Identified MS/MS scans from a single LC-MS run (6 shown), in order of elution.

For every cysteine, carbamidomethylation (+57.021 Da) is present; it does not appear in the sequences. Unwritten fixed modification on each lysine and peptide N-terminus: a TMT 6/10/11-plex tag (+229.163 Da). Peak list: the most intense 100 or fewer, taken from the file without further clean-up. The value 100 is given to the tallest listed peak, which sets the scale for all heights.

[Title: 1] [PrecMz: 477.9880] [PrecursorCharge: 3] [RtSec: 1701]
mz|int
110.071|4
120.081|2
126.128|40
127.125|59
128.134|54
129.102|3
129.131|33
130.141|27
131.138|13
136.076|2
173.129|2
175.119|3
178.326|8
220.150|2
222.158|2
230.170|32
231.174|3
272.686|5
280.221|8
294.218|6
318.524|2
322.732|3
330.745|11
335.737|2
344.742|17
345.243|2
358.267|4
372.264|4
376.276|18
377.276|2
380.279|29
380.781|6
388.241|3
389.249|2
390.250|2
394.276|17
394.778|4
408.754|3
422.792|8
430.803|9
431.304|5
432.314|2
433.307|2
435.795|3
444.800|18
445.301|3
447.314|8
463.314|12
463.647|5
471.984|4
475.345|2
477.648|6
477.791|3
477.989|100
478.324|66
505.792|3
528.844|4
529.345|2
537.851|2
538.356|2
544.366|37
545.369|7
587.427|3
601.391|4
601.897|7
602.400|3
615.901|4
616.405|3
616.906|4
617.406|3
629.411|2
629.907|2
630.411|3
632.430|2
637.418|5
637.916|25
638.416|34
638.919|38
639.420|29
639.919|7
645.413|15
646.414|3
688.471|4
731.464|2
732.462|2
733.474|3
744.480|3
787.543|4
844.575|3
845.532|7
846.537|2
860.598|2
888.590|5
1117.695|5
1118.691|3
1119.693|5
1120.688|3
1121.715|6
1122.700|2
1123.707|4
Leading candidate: KTVTPAK (confident)
Theoretical neutral mass: 1430.9429 Da
Error: -0.5 ppm
Explained intensity: 63%
Neutral mass: 1430.942 Da
Residues the ladder does not order: none
Assignments: 477.989: parent^3, 478.324: parent^3 M+1, 127.125: reporter, 128.134: reporter, 126.128: reporter, 544.366: y3, 129.131: reporter, 230.170: whole tag, 130.141: reporter, 376.276: y1, 444.800: b4^2, 394.276: b3^2, 344.742: b2^2, 645.413: y4, 131.138: reporter, 447.314: y2, 545.369: y3 M+1, 845.532: y6, 294.218: b1^2, 272.686: y3^2, 888.590: b4, 787.543: b3, 528.844: b6^2, 358.267: y1-H2O, 688.471: b2, 394.778: b3^2 M+1, 471.984: parent-H2O^3, 435.795: b4-H2O^2, 445.301: b4^2 M+1, 744.480: y5, 231.174: whole tag M+1, 587.427: b1, 646.414: y4 M+1, 345.243: b2^2 M+1, 860.598: a4, 529.345: b6^2 M+1, 377.276: y1 M+1, 846.537: y6 M+1, 335.737: b2-H2O^2

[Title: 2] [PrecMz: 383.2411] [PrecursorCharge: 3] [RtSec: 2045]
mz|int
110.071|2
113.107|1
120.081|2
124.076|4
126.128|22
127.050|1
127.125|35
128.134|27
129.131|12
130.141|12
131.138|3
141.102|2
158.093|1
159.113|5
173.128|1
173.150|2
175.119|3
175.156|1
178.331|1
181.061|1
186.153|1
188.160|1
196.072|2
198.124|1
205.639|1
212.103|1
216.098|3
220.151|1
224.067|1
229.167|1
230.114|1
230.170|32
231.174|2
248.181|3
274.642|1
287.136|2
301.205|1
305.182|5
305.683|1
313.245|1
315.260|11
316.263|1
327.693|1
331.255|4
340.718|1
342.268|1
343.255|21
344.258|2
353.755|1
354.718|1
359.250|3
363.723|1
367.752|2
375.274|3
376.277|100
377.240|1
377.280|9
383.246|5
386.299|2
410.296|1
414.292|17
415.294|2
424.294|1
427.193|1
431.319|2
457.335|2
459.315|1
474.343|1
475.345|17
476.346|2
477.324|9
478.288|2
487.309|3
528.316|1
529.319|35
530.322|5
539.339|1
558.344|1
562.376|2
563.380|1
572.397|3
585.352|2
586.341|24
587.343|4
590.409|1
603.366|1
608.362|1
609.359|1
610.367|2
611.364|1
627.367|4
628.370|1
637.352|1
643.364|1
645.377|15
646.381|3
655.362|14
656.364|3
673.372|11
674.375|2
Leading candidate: IADGSVK (confident)
Theoretical neutral mass: 1146.7014 Da
Error: +0.0 ppm
Explained intensity: 80%
Neutral mass: 1146.701 Da
Residues the ladder does not order: none
Assignments: 376.277: y1, 127.125: reporter, 529.319: b3, 230.170: whole tag, 128.134: reporter, 586.341: b4, 126.128: reporter, 343.255: b1, 414.292: b2, 475.345: y2, 645.377: a5, 655.362: b5-H2O, 129.131: reporter, 130.141: reporter, 315.260: a1, 673.372: b5, 377.280: y1 M+1, 530.322: b3 M+1, 587.343: b4 M+1, 131.138: reporter, 359.250: y1-NH3, 656.364: b5-H2O M+1, 646.381: a5 M+1, 415.294: b2 M+1, 344.258: b1 M+1, 476.346: y2 M+1, 674.375: b5 M+1, 386.299: a2, 231.174: whole tag M+1, 457.335: y2-H2O, 562.376: y3, 558.344: a4, 316.263: a1 M+1, 377.240: parent-H2O^3, 563.380: y3 M+1

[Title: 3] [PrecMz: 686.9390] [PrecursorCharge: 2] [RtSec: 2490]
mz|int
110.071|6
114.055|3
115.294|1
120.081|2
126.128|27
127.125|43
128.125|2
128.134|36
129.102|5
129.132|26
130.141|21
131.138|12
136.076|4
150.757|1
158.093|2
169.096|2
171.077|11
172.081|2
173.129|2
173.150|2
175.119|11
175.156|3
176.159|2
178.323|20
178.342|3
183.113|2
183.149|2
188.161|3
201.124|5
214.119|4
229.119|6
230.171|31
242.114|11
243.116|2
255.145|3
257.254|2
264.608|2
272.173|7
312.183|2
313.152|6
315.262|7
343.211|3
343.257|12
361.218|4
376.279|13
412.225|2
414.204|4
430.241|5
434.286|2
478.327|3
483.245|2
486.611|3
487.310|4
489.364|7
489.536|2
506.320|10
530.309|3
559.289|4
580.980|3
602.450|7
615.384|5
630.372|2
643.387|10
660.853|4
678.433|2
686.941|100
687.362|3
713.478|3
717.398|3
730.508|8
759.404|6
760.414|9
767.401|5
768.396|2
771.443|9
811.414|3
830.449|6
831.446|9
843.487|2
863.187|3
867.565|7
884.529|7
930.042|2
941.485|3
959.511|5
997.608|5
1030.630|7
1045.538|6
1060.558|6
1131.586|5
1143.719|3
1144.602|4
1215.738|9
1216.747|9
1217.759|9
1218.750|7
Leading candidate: LYHQLIK (confident)
Theoretical neutral mass: 1371.8644 Da
Error: -0.7 ppm
Explained intensity: 60%
Neutral mass: 1371.863 Da
Residues the ladder does not order: none
Assignments: 686.941: parent^2, 127.125: reporter, 128.134: reporter, 230.171: whole tag, 126.128: reporter, 129.132: reporter, 130.141: reporter, 376.279: y1, 131.138: reporter, 343.257: b1, 643.387: b3, 506.320: b2, 771.443: b4, 730.508: y4, 884.529: b5, 489.364: y2, 1030.630: y6, 602.450: y3, 867.565: y5, 315.262: a1, 110.071: H immonium, 997.608: b6, 615.384: a3, 136.076: Y immonium, 713.478: y4-NH3, 478.327: a2, 678.433: parent-NH3^2, 434.286: y5^2, 128.125: reporter

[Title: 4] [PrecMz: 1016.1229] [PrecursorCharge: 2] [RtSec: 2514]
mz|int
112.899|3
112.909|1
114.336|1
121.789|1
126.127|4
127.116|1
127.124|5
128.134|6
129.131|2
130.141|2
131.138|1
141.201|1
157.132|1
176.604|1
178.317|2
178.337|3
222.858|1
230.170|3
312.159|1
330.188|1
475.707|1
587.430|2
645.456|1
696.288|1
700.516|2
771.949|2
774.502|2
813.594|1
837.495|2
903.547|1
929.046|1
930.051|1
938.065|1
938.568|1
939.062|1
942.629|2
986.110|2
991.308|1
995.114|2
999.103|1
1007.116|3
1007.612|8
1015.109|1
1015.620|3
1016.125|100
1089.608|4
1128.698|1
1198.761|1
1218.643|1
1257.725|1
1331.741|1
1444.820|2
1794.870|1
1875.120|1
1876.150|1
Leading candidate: KLLEGEEERLK (confident)
Theoretical neutral mass: 2030.2344 Da
Error: -1.6 ppm
Explained intensity: 82%
Neutral mass: 2030.231 Da
Residues the ladder does not order: G5-E6, L10-K11
Assignments: 1016.125: parent^2, 1007.612: parent-NH3^2, 128.134: reporter, 127.124: reporter, 126.127: reporter, 1089.608: y7, 230.170: whole tag, 1007.116: parent-H2O^2, 129.131: reporter, 774.502: y4, 1444.820: y10, 942.629: b4, 130.141: reporter, 771.949: b9^2, 587.430: b1, 700.516: b2, 1331.741: y9, 1257.725: b7, 645.456: y3, 903.547: y5, 1218.643: y8, 813.594: b3, 131.138: reporter, 1128.698: b6

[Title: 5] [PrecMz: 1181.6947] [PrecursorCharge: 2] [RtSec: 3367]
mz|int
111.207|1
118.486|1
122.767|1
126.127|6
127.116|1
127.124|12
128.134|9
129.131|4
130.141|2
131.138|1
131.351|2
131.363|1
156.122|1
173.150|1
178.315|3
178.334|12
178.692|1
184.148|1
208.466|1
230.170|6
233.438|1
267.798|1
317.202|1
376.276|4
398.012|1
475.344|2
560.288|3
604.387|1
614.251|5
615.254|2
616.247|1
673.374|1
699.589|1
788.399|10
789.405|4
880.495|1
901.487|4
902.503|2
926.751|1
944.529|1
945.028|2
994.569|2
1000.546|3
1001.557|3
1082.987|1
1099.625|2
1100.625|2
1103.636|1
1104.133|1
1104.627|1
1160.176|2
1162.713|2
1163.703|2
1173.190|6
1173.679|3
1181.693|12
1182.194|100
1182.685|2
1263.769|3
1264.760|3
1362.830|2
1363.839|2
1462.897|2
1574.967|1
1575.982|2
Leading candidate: SGGELDIVVTSNKEVK (confident)
Theoretical neutral mass: 2361.3724 Da
Error: +1.0 ppm
Explained intensity: 42%
Neutral mass: 2361.375 Da
Residues the ladder does not order: G2-E4, S11-K13
Assignments: 127.124: reporter, 1181.693: parent^2, 788.399: b6, 128.134: reporter, 1173.190: parent-NH3^2, 230.170: whole tag, 126.127: reporter, 129.131: reporter, 789.405: b6 M+1, 376.276: y1, 901.487: b7, 560.288: b4, 1000.546: b8, 1263.769: y7, 1001.557: b8 M+1, 130.141: reporter, 1362.830: y8, 1363.839: y8 M+1, 1575.982: y10 M+1, 1162.713: y6, 475.344: y2, 945.028: b14^2 M+1, 1099.625: b9, 1100.625: b9 M+1, 317.202: b1, 673.374: b5, 1574.967: y10, 944.529: b14^2, 131.138: reporter, 604.387: y3

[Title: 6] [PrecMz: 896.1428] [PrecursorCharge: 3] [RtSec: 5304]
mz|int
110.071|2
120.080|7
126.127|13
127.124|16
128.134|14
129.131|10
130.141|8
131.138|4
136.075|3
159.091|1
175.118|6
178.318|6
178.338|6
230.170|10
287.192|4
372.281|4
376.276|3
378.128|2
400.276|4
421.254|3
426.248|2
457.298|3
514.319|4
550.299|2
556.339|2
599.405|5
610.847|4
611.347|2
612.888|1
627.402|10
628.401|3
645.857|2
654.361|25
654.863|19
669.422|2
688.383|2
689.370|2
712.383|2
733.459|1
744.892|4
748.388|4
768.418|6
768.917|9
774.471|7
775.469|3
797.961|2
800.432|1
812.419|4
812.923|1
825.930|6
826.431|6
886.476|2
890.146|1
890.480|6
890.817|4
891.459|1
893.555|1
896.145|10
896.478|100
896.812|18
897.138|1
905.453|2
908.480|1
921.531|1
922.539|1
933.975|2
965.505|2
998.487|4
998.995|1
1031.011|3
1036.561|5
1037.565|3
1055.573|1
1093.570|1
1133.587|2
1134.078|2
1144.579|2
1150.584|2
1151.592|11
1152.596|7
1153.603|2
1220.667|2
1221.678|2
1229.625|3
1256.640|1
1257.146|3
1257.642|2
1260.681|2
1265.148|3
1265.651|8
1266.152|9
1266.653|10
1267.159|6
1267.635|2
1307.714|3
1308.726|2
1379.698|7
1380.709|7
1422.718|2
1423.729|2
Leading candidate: GIGGIFFDDLDSPSKEEVFR (confident)
Theoretical neutral mass: 2685.4056 Da
Error: +0.4 ppm
Explained intensity: 52%
Neutral mass: 2685.407 Da
Residues the ladder does not order: L10-D11, P13-E16, V18-F19
Assignments: 654.361: y9^2, 654.863: y9^2 M+1, 127.124: reporter, 128.134: reporter, 126.127: reporter, 1151.592: b9, 230.170: whole tag, 129.131: reporter, 896.145: parent^3, 627.402: b5, 768.917: y11^2 M+1, 130.141: reporter, 120.080: F immonium, 1380.709: b11 M+1, 1379.698: b11, 1152.596: b9 M+1, 774.471: b6, 175.118: y1, 768.418: y11^2, 825.930: y12^2, 826.431: y12^2 M+1, 1036.561: b8, 599.405: a5, 400.276: b2, 610.847: y8^2, 131.138: reporter, 514.319: b4, 287.192: b1, 372.281: a2, 421.254: y3, 1307.714: y9, 775.469: b6 M+1, 1037.565: b8 M+1, 628.401: b5 M+1, 457.298: b3, 611.347: y8^2 M+1, 1134.078: b17^2 M+1, 1308.726: y9 M+1, 1133.587: b17^2, 1153.603: b9 M+2, 378.128: internal-FDD, 550.299: y4, 921.531: b7, 890.146: parent-H2O^3, 922.539: b7 M+1, 800.432: internal-PSKEE

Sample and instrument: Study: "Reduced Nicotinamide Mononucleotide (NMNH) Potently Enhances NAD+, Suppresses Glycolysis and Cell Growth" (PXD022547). The sample is from Homo sapiens. The study tests whether reduced nicotinamide mononucleotide (NMNH) raises NAD+ and NADH more strongly than NMN and how it affects glycolysis, the TCA cycle and cell growth. Proteomics of human cultured cells treated with NMNH or control used TMT sixplex labelling, so each run holds a mix of conditions, apparently split into HPLC fractions. Conditions of this sample: material: cultured cells. Enzyme used for proteolysis: trypsin. Tandem mass spectra were obtained on Orbitrap Fusion Lumos by means of HCD fragmentation.